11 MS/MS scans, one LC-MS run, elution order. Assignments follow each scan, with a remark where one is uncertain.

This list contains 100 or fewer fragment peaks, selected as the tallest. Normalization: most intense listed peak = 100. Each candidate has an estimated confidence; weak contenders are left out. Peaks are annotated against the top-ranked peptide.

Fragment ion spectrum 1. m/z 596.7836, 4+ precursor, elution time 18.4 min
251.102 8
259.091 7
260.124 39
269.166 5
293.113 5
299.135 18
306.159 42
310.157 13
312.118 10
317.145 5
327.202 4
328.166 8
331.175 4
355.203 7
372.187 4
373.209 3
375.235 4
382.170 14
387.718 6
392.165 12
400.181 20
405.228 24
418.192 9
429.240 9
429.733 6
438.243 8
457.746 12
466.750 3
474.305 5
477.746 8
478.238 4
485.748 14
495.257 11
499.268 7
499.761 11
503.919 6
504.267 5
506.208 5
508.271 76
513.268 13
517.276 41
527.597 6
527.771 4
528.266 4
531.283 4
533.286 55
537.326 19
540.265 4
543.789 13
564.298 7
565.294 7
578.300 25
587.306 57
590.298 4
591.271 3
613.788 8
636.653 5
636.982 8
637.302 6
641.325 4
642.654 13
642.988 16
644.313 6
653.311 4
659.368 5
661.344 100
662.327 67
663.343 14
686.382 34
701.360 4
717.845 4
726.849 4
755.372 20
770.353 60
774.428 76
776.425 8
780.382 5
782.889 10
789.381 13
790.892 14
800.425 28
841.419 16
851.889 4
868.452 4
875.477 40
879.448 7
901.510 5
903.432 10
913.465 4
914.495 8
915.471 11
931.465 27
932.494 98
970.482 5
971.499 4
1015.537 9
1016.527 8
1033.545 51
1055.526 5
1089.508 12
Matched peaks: y4+ 537.33, y4++ 269.17, y8+ 913.47, y9+ +G 970.48, y9++ 485.75, y12++ +GQK(+226.08) 755.37, y12+++ 503.92, y13++ +A 790.89, y13+++ 527.60, y14++ +T 841.42, y16+++ +PF 642.65, b3-H2O+ 312.12, y16+++ M+1 642.99
Hits: {"EAEEPFTAGQK(+226.08)GSSAMPHKR": "outside chance, 35%"}

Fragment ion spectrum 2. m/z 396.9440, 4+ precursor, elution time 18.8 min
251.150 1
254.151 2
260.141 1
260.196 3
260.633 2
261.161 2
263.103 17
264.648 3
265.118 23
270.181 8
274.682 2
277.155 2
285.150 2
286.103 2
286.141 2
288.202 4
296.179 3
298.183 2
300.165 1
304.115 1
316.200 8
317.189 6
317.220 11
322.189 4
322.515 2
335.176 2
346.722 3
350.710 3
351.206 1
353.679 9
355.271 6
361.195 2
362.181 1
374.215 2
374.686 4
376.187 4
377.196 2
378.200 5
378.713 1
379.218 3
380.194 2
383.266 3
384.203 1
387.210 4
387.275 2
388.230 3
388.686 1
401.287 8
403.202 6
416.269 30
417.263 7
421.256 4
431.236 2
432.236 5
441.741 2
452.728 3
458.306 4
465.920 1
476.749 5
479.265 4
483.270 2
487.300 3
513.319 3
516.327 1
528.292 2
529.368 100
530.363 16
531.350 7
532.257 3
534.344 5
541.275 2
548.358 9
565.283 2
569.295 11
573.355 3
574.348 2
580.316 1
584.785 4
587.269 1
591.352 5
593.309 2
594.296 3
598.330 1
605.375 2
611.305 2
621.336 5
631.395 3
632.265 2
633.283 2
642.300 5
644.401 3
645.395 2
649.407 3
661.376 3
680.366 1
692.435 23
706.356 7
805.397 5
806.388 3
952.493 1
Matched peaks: y2+ +WR 361.20, y3+ +A 432.24, y4+ +H 569.30, y4++ 285.15, y5+ +H 706.36, y5++ 353.68, y7+ +FV 952.49, y7++ 476.75, y8++ +E 541.28, y9++ +S 584.79, y10++ +D 642.30, b6+ 633.28, y8-H2O++ 532.26
Hits: {"LSTDSEFVHHAWR": "probable, 90%"}
Modifications: none
Chemical formula: C71H101N21O21
Explained intensity: 11%
Bonds covered: 8 of 12
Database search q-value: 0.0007

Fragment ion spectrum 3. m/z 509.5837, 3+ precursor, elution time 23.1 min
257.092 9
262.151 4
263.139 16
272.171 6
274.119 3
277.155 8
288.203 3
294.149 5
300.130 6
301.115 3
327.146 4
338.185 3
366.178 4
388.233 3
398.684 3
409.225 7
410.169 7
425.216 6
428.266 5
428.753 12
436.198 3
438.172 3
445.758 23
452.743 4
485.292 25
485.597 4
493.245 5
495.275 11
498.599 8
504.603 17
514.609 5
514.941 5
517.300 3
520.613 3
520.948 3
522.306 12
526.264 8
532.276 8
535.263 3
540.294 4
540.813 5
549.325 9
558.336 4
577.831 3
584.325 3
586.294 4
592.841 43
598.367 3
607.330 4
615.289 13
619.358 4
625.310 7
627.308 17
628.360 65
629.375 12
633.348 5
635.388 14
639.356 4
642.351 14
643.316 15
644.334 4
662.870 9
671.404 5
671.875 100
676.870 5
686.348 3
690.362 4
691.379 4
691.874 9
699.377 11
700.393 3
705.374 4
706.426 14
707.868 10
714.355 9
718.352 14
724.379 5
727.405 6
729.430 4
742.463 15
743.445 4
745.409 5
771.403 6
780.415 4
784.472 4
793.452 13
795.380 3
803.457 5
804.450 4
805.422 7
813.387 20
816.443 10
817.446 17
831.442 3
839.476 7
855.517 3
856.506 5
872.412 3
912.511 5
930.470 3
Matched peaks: y2+ +SR 262.15, y3+ +Y 425.22, y4+ +T 526.26, y5+ +T 627.31, y6+ +W 813.39, b5+ 615.29, b6+ +V 714.36, y6-H2O+ 795.38, y6-NH3++ 398.68
Hits: {"KN(+0.98)GQWVWTTYSR": "uncertain, 60%"}

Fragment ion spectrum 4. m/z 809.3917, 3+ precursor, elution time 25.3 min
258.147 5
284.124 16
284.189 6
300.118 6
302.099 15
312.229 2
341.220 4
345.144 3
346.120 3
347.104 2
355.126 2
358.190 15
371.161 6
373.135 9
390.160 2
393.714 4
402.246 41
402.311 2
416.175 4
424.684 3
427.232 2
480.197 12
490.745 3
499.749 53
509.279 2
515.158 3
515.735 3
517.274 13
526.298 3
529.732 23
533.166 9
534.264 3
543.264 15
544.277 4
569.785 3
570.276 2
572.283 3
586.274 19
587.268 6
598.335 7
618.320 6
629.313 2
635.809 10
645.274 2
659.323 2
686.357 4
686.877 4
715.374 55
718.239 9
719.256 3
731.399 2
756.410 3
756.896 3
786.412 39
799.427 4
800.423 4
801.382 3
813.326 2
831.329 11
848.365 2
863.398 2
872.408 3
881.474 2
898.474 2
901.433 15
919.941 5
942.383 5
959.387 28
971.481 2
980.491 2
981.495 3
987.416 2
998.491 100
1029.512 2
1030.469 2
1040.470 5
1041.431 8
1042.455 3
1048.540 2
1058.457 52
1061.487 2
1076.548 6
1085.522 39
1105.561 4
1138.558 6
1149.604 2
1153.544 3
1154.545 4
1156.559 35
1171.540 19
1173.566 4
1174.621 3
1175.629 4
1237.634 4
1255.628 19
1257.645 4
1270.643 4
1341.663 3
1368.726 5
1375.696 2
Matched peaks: y4+ 402.25, y5+ +N(+0.98) 517.27, y6+ +T 618.32, y7+ +P 715.37, y7++ 358.19, y8+ +A 786.41, y9+ +D 901.43, y10+ +P 998.49, y10++ 499.75, y11+ +S 1085.52, y11++ 543.26, y12+ +A 1156.56, y13+ +V 1255.63, b3+ +ADD 302.10, b4+ +A 373.14, b5+ +C(+57.02) 533.17, b7+ +GQ 718.24, b8+ +L 831.33, b9+ +Q 959.39, b10+ +V 1058.46, b11+ +I 1171.54, y10-H2O++ 490.75, y11-H2O++ 534.26, y12-H2O+ 1138.56, y12-NH3++ 570.28, b4-H2O+ 355.13, b5-H2O+ 515.16, b8-H2O+ 813.33, b10-NH3+ 1041.43, a10+ 1030.47, int(PDA) 284.12, int(SPD) 300.12, int(VIV) 312.23, int(LQV) 341.22, int(C(+57.02)GQ) 346.12, int(DAC(+57.02)) 347.10, int(GQLQ) 427.23
Hits: {"ADDAC(+57.02)GQLQVIVASPDAPTN(+0.98)GLGR": "secure, 99%"}
Modifications: carbamidomethylation on C5 and deamidation on N20
Chemical formula: C100H164N30O38S
Explained intensity: 71%
Bonds covered: 17 of 23
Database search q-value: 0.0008

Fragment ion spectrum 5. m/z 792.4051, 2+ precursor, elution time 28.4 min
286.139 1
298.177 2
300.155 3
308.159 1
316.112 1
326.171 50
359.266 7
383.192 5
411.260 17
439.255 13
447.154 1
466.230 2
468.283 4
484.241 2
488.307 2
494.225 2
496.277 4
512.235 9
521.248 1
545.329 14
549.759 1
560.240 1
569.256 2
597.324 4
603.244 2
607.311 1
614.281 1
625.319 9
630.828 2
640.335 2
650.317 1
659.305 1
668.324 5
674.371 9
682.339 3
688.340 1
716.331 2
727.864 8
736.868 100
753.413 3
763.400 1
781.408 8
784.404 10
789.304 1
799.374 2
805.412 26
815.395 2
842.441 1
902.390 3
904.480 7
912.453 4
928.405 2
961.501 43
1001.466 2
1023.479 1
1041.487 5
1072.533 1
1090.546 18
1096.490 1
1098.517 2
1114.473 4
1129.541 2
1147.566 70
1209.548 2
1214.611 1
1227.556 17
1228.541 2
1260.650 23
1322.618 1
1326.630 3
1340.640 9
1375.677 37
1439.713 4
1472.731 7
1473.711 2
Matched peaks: no assignments
Hits: not identified

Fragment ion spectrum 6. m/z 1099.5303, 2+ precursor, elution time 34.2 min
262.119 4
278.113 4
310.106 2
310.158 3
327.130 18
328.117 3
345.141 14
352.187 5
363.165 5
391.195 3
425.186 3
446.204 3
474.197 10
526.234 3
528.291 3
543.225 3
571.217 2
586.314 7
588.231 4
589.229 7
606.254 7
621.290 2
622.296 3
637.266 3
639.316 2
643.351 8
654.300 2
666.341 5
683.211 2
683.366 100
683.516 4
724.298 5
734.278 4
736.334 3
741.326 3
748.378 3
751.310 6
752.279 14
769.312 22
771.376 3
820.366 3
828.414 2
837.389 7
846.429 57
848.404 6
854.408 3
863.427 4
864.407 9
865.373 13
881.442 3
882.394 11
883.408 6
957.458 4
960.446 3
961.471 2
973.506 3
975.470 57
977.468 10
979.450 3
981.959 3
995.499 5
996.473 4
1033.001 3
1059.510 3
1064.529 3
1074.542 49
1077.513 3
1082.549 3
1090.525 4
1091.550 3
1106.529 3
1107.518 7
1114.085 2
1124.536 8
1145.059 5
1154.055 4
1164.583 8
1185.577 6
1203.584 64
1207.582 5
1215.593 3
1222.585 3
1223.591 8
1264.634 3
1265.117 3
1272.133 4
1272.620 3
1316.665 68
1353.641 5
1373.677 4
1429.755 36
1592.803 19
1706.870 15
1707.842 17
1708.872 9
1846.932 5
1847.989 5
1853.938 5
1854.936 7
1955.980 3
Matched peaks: y3+ +GK(+226.08)R 586.31, y4+ +P 683.37, y5+ +Y 846.43, y6+ +E 975.47, y7+ +V 1074.54, y8+ +E 1203.58, y9+ +L 1316.67, y10+ +L 1429.76, y11+ +Y 1592.80, y12+ +N 1706.87, y13+ +F 1853.94, b3+ +DQT 345.14, b5+ +FN 606.25, b6+ +Y 769.31, b7+ +L 882.39, b8+ +L 995.50, b9+ +E 1124.54, b10+ +V 1223.59, y4-NH3+ 666.34, y6-H2O+ 957.46, y8-H2O+ 1185.58, y15-H2O++ 1033.00, b3-H2O+ 327.13, b3-NH3+ 328.12, b4-H2O+ 474.20, b5-NH3+ 589.23, b6-H2O+ 751.31, b6-NH3+ 752.28, b7-NH3+ 865.37, b8-H2O+ 977.47, b9-H2O+ 1106.53, a6+ 741.33, a7+ 854.41, p-H2O++ 1090.53, int(FN) 262.12, int(NY) 278.11, int(TFN) 363.17, int(NYL) 391.20, y13+ M+1 1854.94
Hits: {"DQTFNYLLEVEYPGK(+226.08)R": "probable, 90%"}
Modifications: biotinylation on K15
Chemical formula: C100H148N24O30S
Explained intensity: 73%
Bonds covered: 11 of 15
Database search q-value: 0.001

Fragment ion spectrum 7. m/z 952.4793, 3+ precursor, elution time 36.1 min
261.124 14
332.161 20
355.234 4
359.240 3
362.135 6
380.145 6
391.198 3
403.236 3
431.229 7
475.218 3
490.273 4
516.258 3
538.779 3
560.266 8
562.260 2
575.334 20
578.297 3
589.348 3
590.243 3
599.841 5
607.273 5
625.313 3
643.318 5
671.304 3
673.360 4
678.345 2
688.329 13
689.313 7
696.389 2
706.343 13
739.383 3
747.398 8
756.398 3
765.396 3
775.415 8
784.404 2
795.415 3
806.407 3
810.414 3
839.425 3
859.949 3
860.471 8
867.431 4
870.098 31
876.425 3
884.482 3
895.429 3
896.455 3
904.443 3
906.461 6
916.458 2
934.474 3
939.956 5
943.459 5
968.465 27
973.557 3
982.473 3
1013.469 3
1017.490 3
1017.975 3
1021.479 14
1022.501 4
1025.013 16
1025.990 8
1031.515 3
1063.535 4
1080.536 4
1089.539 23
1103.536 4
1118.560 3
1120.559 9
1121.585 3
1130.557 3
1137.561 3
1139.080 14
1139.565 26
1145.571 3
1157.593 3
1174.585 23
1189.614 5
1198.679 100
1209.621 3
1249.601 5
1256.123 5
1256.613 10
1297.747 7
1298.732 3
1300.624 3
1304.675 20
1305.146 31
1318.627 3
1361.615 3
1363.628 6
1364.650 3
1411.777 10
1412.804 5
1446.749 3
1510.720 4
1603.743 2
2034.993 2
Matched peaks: y5+ 575.33, y9++ 538.78, y14++ 810.41, y15++ +V 859.95, y16++ +C(+57.02) 939.96, y17++ +G 968.47, y18++ +L 1025.01, y19++ +E 1089.54, y20++ +V 1139.08, y21++ +A 1174.59, y22++ +Y 1256.12, y23+++ +P 870.10, b5+ 578.30, b7+ +VE 806.41, y19-H2O++ 1080.54, y20-NH3++ 1130.56, b10-H2O+ 1118.56, int(PYA) 332.16, int(VPYA) 431.23, int(PYAVEL) 673.36
Hits: {"FVPYAVELGC(+57.02)VVSIEDRTEDGPVFR isolated at M+1": "probable, 90%"}
Modifications: carbamidomethylation on C10
Chemical formula: C128H196N32O40S
Explained intensity: 30%
Bonds covered: 12 of 24
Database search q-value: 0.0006

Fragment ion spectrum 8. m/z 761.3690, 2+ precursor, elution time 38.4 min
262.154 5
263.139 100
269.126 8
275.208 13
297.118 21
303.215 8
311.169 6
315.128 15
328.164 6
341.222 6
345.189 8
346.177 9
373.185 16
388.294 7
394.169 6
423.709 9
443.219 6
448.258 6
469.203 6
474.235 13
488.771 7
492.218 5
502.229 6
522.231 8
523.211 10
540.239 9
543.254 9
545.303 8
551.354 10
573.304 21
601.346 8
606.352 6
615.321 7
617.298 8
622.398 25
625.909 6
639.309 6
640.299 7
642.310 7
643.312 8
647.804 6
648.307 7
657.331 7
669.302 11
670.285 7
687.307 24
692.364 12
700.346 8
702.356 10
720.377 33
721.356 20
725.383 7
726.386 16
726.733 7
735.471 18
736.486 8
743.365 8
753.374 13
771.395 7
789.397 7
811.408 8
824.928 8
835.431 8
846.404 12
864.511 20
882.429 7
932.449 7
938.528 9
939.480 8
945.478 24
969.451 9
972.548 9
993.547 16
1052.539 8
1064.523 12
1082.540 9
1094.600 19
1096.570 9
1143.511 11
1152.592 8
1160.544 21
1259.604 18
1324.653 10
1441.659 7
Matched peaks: y2+ +FP 263.14, y8+ 835.43, b3+ +ENA 315.13, b5+ +PG 469.20, b6+ +A 540.24, b7+ +F 687.31, b12+ 1160.54, b13+ +V 1259.60, y6-H2O+ 573.30, b3-H2O+ 297.12, b4-H2O+ 394.17, b6-H2O+ 522.23, b6-NH3+ 523.21, b7-H2O+ 669.30, b7-NH3+ 670.29, b12-NH3+ 1143.51, int(PFT-H2O) 328.16, int(PFT) 346.18, int(PGAF) 373.19, int(PFTAG) 474.24
Hits: {"ENAPGAFPFTAGVFP": "favoured, 80%"}

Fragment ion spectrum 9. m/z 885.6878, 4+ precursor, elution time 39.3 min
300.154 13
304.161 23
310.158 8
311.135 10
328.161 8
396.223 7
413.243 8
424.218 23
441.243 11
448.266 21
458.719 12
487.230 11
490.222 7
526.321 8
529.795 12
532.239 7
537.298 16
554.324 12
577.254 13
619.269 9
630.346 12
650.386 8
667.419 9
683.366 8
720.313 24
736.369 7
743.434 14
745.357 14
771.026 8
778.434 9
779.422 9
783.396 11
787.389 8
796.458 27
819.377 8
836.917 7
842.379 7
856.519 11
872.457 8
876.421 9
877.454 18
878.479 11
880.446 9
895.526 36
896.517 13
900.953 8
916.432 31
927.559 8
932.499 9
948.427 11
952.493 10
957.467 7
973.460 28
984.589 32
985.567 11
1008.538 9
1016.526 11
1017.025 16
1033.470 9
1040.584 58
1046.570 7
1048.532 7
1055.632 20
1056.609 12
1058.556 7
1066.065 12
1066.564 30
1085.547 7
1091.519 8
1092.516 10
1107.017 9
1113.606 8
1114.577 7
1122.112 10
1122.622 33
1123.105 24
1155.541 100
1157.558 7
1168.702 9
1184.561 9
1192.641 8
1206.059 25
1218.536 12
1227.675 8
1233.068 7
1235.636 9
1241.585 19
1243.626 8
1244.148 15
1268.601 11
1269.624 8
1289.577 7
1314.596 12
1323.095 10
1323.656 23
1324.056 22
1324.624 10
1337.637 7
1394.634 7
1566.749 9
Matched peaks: y2+ +ER 304.16, y4+ +AD 490.22, y5+ +E 619.27, y6+ +T 720.31, y7+ +V 819.38, y8+ +P 916.43, y8++ 458.72, y9+ +G 973.46, y9++ 487.23, y12+ +GGM 1218.54, y13+ +A 1289.58, y16++ +HDK(+226.08) 948.43, y18++ +AV 1033.47, y19++ +F 1107.02, y20++ +P 1155.54, y21++ +T 1206.06, y22++ +A 1241.59, y23++ +Y 1323.10, b4+ 328.16, b5+ +I 441.24, b6+ +L 554.32, b7+ +L 667.42, b8+ +E 796.46, b9+ +V 895.53, y22-NH3++ 1233.07, y23-NH3++ 1314.60, b4-NH3+ 311.14, b5-NH3+ 424.22, b6-NH3+ 537.30, b7-NH3+ 650.39, b8-H2O+ 778.43, b8-NH3+ 779.42, b10-H2O+ 1040.58
Hits: {"QAGAILLEVYATPFAVHDK(+226.08)AGGMGPVTEADER": "probable, 85%"}
Modifications: biotinylation on K19
Chemical formula: C156H243N41O49S2
Explained intensity: 44%
Bonds covered: 21 of 31
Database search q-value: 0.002

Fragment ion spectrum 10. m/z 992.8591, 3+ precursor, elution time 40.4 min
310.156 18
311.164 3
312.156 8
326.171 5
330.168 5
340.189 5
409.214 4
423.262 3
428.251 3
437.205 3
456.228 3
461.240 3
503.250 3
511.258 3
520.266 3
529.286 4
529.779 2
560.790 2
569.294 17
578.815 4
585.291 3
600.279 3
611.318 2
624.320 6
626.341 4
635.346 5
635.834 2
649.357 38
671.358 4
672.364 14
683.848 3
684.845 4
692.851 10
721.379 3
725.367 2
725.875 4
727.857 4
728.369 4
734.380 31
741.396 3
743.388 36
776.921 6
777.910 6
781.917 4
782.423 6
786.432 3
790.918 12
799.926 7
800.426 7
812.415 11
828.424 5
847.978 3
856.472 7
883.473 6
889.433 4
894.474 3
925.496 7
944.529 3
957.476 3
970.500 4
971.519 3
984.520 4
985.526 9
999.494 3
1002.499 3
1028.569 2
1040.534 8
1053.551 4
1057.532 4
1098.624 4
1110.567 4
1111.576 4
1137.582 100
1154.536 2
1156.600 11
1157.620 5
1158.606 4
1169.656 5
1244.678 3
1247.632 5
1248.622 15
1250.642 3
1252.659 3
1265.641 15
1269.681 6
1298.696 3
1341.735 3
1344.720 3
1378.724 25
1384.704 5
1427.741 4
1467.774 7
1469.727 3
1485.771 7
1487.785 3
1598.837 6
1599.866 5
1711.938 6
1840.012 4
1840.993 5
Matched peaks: y3+ +LYK 423.26, y5+ +PE 649.36, y6+ +Y 812.42, y7+ +L 925.50, y8+ +D 1040.53, y9+ +P 1137.58, y9++ 569.29, y10+ +Q 1265.64, y11+ +L 1378.72, b4+ 428.25, b6+ +TK(+226.08) 883.47, b7+ +S 970.50, b8+ +S 1057.53, b9+ +V 1156.60, b9++ 578.82, b10+ +L 1269.68, b10++ 635.35, b11+ +D 1384.70, b11++ 692.85, b12+ +T 1485.77, b12++ 743.39, b13+ +I 1598.84, b13++ 799.93, b14+ +L 1711.94, b14++ 856.47, b15+ +Q 1840.01, y9-NH3++ 560.79, y10-H2O+ 1247.63, y10-NH3+ 1248.62, y10-H2O++ 624.32, b3-NH3+ 312.16, b8-H2O++ 520.27, b10-NH3+ 1252.66, b10-H2O++ 626.34, b11-H2O++ 683.85, b12-H2O+ 1467.77, b12-H2O++ 734.38, b13-H2O++ 790.92, int(PDL) 326.17, int(EVT) 330.17, int(PEL) 340.19, int(TK(+226.08)) 456.23, int(LYPE) 503.25, b13++ M+1 800.43
Hits: {"AKEVTK(+226.08)SSVLDTILQPDLYPELYK": "probable, 85%"}
Modifications: biotinylation on K6
Chemical formula: C136H218N30O42S
Explained intensity: 67%
Bonds covered: 16 of 23
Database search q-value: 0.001

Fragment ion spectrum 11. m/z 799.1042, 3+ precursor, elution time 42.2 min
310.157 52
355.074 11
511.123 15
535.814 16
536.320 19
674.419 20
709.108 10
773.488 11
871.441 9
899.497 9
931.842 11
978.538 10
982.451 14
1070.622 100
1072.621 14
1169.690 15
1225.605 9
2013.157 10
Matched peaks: y6+ 674.42, y7+ +V 773.49, y10+ +PEA 1070.62, y10++ 535.81, y11+ +V 1169.69, b8+ 871.44, b9+ +K(+226.08) 1225.61, b5-H2O+ 536.32
Hits: {"AIQQLGEMK(+226.08)VPEAVSVLLSR isolated at M+1": "uncertain, 40%"}

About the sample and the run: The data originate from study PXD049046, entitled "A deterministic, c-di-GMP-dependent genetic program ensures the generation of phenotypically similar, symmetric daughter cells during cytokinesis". Sample from Myxococcus xanthus. Cells with biotin 100 µM and cephalexin 35 µg/ml for 4 h; RIPA lysis, streptavidin bead enrichment, on-bead trypsin digest, C18 desalting; nanoLC C18 40 min gradient, Orbitrap Exploris 480, data-dependent acquisition. Sample conditions: material: cells; treatment: biotin 100 µM and cephalexin 35 µg/ml; time: 4 h; medium: 1% CTT liquid medium; extract: streptavidin enrichment of biotinylated proteins, on-bead tryptic digest. Digestion was done with trypsin. These are HCD spectra acquired on Orbitrap Exploris 480.